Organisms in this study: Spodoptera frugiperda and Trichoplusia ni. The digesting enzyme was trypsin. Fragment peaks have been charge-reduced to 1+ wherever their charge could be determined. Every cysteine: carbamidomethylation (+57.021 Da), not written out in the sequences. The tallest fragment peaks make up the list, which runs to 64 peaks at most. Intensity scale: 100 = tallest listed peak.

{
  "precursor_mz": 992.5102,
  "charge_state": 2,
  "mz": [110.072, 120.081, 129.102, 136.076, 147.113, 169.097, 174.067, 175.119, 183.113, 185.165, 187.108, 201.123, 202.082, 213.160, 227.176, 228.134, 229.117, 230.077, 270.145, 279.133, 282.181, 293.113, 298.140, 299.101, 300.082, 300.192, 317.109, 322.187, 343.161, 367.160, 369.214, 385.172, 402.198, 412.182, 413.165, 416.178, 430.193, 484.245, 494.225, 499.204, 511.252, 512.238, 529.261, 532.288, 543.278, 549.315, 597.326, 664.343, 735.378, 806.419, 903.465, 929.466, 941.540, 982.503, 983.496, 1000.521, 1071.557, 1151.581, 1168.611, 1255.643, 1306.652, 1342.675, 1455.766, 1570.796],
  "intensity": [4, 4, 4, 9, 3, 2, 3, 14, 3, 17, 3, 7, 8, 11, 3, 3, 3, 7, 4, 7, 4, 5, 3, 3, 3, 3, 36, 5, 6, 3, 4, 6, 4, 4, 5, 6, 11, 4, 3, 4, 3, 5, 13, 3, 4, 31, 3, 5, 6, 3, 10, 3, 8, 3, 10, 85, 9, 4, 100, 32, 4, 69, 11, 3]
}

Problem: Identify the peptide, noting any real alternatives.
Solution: LVSNDISSPAPPAADNIFR
Probability: 99%
Alternative assignments: none close

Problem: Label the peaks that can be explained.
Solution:
  1168.611 y11
  1000.521 y9
  1342.675 y13
  317.109 int SND
  1255.643 y12
  549.315 y4
  185.165 a2
  175.119 y1
  529.261 b5
  213.160 b2
  1455.766 y14
  430.193 int SNDI
  903.465 y8
  983.496 precursor-H2O++
  1071.557 y10
  202.082 int SN
  201.123 int IS
  230.077 int ND
  343.161 int NDI
  416.178 int VSND
  735.378 y6
  512.238 b5-NH3
  664.343 y5
  322.187 y2
  1151.581 y11-NH3
  120.081 Imm-F
  282.181 b3-H2O
  1570.796 y15
  229.117 int DI
  300.192 b3
  511.252 b5-H2O
  806.419 y7
  228.134 int NI
  187.108 int VS
  183.113 int IS-H2O
  982.503 y9-H2O
  532.288 y4-NH3
  299.101 int SND-H2O
  169.097 int PA

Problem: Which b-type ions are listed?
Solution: b2, b3 and b5.

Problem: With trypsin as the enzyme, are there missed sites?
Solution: None present.